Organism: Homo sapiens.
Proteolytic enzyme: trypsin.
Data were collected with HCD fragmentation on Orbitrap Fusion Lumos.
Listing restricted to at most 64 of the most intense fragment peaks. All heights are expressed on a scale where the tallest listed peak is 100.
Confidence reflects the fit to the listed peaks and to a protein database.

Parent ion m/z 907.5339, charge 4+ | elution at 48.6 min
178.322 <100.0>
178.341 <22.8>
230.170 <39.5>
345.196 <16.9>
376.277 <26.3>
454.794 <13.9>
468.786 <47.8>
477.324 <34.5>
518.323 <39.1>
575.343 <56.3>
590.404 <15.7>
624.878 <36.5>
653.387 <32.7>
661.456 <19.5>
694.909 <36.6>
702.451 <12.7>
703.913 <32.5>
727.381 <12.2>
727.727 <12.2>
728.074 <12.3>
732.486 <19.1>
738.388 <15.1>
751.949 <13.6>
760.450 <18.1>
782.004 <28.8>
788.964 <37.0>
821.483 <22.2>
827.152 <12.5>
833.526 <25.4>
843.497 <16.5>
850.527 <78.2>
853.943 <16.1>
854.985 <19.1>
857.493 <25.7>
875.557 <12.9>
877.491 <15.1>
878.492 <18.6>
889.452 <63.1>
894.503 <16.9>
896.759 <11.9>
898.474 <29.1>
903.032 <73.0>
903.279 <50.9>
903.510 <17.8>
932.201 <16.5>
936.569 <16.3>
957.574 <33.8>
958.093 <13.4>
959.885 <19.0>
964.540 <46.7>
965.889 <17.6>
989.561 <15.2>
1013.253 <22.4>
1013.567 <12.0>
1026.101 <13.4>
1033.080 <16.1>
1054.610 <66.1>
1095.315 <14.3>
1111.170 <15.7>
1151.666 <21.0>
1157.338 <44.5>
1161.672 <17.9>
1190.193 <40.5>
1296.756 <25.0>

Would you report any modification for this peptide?
Yes, this peptide has a TMT 6/10/11-plex tag on the N-terminus, a TMT 6/10/11-plex tag on K2, a TMT 6/10/11-plex tag on K17 and a TMT 6/10/11-plex tag on K26.

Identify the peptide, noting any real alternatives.
(+229.16)-DK(+229.16)PHVNVGTIGHVDHGK(+229.16)TTLTAAITK(+229.16) (secure)

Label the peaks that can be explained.
230.170 -> intact tag; 345.196 -> b1; 376.277 -> y1; 468.786 -> b4^2; 477.324 -> y2; 518.323 -> b5^2; 575.343 -> b6^2; 590.404 -> y3; 624.878 -> b7^2; 653.387 -> b8^2; 661.456 -> y4; 694.909 -> b9-H2O^2; 702.451 -> b2; 703.913 -> b9^2; 732.486 -> y5; 751.949 -> b10-NH3^2; 760.450 -> b10^2; 782.004 -> y11^2; 788.964 -> b11^2; 821.483 -> y25^4; 827.152 -> b17^3; 833.526 -> y6; 850.527 -> y12^2; 857.493 -> b12^2; 894.503 -> b19^3; 903.032 -> precursor-H2O^4; 903.279 -> precursor-NH3^4; 932.201 -> b20^3; 936.569 -> b4; 957.574 -> y14^2; 964.540 -> b14^2; 965.889 -> b21^3; 989.561 -> b22^3; 1013.253 -> b23^3; 1026.101 -> y15^2; 1033.080 -> b15^2; 1054.610 -> y16^2; 1111.170 -> y17^2; 1161.672 -> y18^2; 1190.193 -> y19^2; 1296.756 -> y21^2